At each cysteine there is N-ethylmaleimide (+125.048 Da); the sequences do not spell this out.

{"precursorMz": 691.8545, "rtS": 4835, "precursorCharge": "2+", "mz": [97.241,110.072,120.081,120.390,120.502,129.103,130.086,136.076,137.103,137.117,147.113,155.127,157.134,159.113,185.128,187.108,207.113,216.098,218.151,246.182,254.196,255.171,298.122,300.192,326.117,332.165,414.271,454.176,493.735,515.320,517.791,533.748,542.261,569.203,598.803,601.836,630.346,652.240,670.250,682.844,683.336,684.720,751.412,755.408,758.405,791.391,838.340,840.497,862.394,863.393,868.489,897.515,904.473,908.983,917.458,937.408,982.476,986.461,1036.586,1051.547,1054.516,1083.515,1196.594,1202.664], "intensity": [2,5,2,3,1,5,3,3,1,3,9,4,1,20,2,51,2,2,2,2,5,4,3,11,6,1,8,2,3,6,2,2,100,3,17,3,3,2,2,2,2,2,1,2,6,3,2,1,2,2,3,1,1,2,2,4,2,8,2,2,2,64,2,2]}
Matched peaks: 542.26: y9++ | 1083.52: y9 | 187.11: b2 | 159.11: a2 | 598.80: y10++ | 300.19: b3 | 147.11: y1 | 986.46: y8 | 414.27: y4 | 326.12: internal-PC | 515.32: y5 | 758.41: y7 | 129.10: y1-H2O | 630.35: y6 | 569.20: internal-PCQD | 298.12: internal-PC-CO | 493.74: y8++ | 130.09: y1-NH3 | 1196.59: y10 | 454.18: internal-PCQ | 246.18: y2 | 670.25: internal-PCQDT | 533.75: y9-NH3++ | 683.34: p-NH3++ | 682.84: p-H2O++
ID: SVIPCQDTPAVK - 0.99
Modifications: only the fixed ones
Molecular formula: C60H99N15O20S
Intensity explained: 79%
Apparently also in the isolation window: LAM(+15.99)FLTDSNNIK, charge 2, m/z 691.85; its peaks: 185.13: b2 | 332.17: b3 | 791.39: y7 | 904.47: y8 | 1051.55: y9

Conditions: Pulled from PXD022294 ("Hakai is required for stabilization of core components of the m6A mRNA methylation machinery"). The sample analysed here came from Drosophila melanogaster. Recorded for this sample: strain: S2R+; material: cells; silac mix: Hakai knockdown (heavy) vs lacZ control knockdown (light), forward. Proteins were proteolysed with trypsin. Instrument: Q Exactive Plus (fragmentation by HCD).